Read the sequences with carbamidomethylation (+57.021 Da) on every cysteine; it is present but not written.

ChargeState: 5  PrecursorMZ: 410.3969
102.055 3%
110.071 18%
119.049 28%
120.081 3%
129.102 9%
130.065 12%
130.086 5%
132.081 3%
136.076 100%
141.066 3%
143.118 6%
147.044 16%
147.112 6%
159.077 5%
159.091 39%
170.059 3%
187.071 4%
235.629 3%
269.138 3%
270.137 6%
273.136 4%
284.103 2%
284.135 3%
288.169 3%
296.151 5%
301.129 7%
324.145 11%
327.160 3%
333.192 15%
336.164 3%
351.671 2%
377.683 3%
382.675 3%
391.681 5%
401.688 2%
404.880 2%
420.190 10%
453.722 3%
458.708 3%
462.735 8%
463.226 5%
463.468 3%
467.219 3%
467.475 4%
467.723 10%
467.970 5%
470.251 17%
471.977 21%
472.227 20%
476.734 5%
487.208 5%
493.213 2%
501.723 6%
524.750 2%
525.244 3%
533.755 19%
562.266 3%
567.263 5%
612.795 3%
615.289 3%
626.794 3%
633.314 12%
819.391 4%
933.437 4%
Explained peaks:
- 147.112: y1 +K
- 333.192: y2 +W
- 470.251: y3 +H
- 235.629: y3²⁺
- 633.314: y4 +Y
- 819.391: y5 +W
- 933.437: y6 +N
- 467.219: y6²⁺
- 501.723: b9²⁺
- 615.289: b11²⁺ +IN
- 129.102: y1-H2O
- 130.086: y1-NH3
- 401.688: y5-NH3²⁺
- 458.708: y6-NH3²⁺
- 493.213: b9-NH3²⁺
- 159.077: int GE-CO
- 187.071: int GE
- 273.136: int NW-CO
- 296.151: int HW-CO
- 301.129: int NW
- 324.145: int HW
- 487.208: int WYH
- 102.055: Imm-E
- 110.071: Imm-H
- 136.076: Imm-Y
- 159.091: Imm-W
Possible peptides:
1. YGESRHSQGINWYHWK, high, 90%
Elemental formula: C94H126N28O25 | Intensity explained: 55% | Bonds covered: 7 of 15 | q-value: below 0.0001 | From protein: Tenascin-R (TNR, Q92752) | Protein positions: 1312-1327 | Species: Homo sapiens | Precursor neutral mass: 2046.948 Da | Order not fixed by the main ion series: Y1-G9

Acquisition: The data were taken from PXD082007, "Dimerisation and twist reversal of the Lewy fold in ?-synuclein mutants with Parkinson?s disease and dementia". Taxonomy: Homo sapiens. The protein sample was treated with trypsin for digestion. Dissociation method: HCD.